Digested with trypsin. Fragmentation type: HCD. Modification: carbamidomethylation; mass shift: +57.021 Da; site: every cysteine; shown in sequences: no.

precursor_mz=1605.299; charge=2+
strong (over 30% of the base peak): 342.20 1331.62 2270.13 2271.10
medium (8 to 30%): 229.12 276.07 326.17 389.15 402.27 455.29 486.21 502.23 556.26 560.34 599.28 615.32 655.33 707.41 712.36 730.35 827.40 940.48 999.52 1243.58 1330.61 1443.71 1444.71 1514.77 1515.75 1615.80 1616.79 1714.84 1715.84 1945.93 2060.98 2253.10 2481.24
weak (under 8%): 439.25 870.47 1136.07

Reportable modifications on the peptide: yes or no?
No reportable modification.

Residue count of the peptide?
Its length is 29 residues.

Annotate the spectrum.
402.27: y4
560.34: y6
707.41: y7
870.47: y8
999.52: y9
1243.58: y11
1330.61: y12
1443.71: y13
1615.80: y15
1714.84: y16
2270.13: y21
229.12: b2
342.20: b3
455.29: b4
615.32: b5
730.35: b6
827.40: b7
940.48: b8
2253.10: y21-NH3
276.07: internal CD
326.17: internal DPI
389.15: internal LCD
439.25: internal IPLD
486.21: internal LCDP
502.23: internal LLCD
556.26: internal PLDTE
655.33: internal PLDTEV
1331.62: y12 isotope
1444.71: y13 isotope
1616.79: y15 isotope
1715.84: y16 isotope

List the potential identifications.
DILLCDPIPLDTEVTALSEDEYFSAGVVK
Probability: 99%

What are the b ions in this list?
b2, b3, b4, b5, b6, b7 and b8.